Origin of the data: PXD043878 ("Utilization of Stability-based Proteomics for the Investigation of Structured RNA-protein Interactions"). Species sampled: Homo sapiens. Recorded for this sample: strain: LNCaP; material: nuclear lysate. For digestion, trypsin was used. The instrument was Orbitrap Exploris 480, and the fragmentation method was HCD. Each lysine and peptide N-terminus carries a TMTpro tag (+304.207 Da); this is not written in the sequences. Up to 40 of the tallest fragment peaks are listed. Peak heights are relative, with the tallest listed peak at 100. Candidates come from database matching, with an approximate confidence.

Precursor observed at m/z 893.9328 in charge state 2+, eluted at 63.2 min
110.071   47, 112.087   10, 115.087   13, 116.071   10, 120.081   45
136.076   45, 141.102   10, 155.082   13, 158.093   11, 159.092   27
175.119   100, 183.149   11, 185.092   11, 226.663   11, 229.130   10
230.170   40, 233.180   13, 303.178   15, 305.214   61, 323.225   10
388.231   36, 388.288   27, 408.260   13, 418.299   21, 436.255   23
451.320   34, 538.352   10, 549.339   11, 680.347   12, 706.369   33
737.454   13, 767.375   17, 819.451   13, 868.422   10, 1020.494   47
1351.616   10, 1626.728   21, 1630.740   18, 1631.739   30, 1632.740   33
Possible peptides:
1. MLCDTWCIEAAAR [confident]
Elemental formula: C70[13C]7H124N18[15N]2O22S3
Calculated monoisotopic mass: 1785.8537 Da
Bond coverage: 6 of 12
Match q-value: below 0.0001
Protein match: Very long-chain specific acyl-CoA dehydrogenase, mitochondrial (ACADVL, P49748)
Position in protein: 601-613
Taxon: Homo sapiens
Residues the ladder does not order: C3-D4, W6-E9
Fragment ions: {"112.087": "immonium R-NH3", "158.093": "y1-NH3", "159.092": "immonium W", "175.119": "y1", "229.130": "y2-NH3", "305.214": "cleaved tag", "388.231": "y4", "408.260": "a1", "436.255": "b1", "549.339": "b2", "767.375": "b4", "868.422": "b5", "1020.494": "y9", "1351.616": "y12"}